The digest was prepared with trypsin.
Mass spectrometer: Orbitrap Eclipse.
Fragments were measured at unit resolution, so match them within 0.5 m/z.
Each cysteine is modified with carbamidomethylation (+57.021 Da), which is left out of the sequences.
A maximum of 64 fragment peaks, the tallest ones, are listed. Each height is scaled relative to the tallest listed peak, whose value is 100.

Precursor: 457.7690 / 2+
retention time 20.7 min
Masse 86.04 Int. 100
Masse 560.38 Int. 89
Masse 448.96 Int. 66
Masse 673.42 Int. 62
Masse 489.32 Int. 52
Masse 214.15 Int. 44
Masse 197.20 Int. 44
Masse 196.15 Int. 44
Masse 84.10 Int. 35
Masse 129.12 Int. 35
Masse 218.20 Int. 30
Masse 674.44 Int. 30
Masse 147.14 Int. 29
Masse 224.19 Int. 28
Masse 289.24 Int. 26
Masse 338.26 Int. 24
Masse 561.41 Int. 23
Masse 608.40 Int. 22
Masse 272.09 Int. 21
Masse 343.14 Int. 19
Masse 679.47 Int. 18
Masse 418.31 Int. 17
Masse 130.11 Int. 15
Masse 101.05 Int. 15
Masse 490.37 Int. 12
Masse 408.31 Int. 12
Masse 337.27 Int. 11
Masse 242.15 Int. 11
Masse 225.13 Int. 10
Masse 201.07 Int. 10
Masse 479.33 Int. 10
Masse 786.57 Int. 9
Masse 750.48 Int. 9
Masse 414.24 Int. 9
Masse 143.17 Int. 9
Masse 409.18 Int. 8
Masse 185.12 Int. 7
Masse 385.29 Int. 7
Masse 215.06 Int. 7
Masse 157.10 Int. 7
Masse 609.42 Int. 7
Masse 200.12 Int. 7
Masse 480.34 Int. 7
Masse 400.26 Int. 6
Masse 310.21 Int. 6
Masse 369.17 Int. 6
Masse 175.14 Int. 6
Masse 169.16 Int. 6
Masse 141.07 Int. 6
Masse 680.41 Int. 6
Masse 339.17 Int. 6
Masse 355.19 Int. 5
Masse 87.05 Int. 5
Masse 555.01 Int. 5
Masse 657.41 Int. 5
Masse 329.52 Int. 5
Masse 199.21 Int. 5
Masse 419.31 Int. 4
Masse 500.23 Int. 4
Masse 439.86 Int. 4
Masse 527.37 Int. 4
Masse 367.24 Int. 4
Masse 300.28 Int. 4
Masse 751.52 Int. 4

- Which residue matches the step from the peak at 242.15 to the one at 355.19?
  The match is leucine or isoleucine (L/I): gap 113.04, residue mass 113.08.

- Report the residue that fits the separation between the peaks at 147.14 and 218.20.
  The step is 71.06; alanine (A) has residue mass 71.04 and matches it.

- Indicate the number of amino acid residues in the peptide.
  Its length is 9 residues.

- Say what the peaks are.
  86.04 is imm(L/I), 101.05 is a(1), 129.12 is y(1)-H2O, 147.14 is y(1), 200.12 is y(2)-H2O, 214.15 is a(2), 218.20 is y(2), 224.19 is b(2)-H2O, 242.15 is b(2), 289.24 is y(3), 337.27 is b(3)-H2O, 338.26 is b(3)-NH3, 355.19 is b(3), 400.26 is y(4)-H2O, 408.31 is b(4)-H2O, 418.31 is y(4), 419.31 is y(4) M+1, 448.96 is precursor-H2O^2, 479.33 is b(5)-H2O, 489.32 is y(5), 490.37 is y(5) M+1, 560.38 is y(6), 561.41 is y(6) M+1, 608.40 is b(6)-H2O, 673.42 is y(7), 674.44 is y(7) M+1, 679.47 is b(7)-H2O, 750.48 is b(8)-H2O, 786.57 is y(8)

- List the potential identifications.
  QLLAAEAAK
Match confidence: secure

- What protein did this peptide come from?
  G protein gamma domain-containing protein (TGME49_252880, S8FDT0), residues 981 to 989.